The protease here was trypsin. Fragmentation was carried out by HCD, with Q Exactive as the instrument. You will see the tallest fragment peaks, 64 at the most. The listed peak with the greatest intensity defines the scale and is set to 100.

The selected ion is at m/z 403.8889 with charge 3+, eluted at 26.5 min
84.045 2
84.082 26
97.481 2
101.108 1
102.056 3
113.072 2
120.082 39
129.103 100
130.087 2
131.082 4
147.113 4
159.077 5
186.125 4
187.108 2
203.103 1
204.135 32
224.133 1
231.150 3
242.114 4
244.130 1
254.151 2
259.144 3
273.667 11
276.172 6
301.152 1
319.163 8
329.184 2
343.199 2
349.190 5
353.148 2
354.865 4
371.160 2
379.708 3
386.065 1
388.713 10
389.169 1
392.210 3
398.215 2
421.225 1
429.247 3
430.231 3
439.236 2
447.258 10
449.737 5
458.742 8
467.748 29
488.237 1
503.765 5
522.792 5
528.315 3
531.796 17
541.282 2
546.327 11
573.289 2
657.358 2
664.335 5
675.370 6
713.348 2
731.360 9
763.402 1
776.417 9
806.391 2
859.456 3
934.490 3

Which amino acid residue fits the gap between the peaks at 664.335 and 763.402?
Gap of 99.067 observed, consistent with residue mass 99.068 for valine (V).

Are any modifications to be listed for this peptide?
No, there is none to report.

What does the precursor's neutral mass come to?
1208.645 Da, obtained as 3 × (m/z − 1.00728).

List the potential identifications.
{"FKGTTEVKDGK": 0.99}

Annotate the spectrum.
{"y1-18": 129.10, "imm(F)": 120.08, "y2": 204.14, "y9(2+)": 467.75, "imm(K-17)": 84.08, "y10(2+)": 531.80, "y5(2+)": 273.67, "y5": 546.33, "y4": 447.26, "y7(2+)": 388.71, "y7": 776.42, "y9-18(2+)": 458.74, "y3": 319.16, "y6": 675.37, "b2": 276.17, "b9(2+)": 503.77, "internal-GT": 159.08, "y10-18(2+)": 522.79, "b6": 664.34, "internal-GT-28": 131.08, "y2-18": 186.13, "y10(3+)": 354.87, "y1": 147.11, "imm(E)": 102.06, "y4-17": 430.23, "y7-18(2+)": 379.71, "y9": 934.49, "b2-17": 259.14, "y8-18": 859.46, "y4-18": 429.25, "y5-18": 528.32, "y1-17": 130.09, "imm(E-18)": 84.05, "y8(2+)": 439.24, "y6-18(2+)": 329.18, "precursor-17(3+)": 398.22, "y2-17": 187.11, "internal-VKD": 343.20, "y6-18": 657.36, "y3-18": 301.15, "internal-GTTE": 389.17, "imm(K)": 101.11, "y4(2+)": 224.13, "internal-KD": 244.13, "b7": 763.40, "internal-TT": 203.10}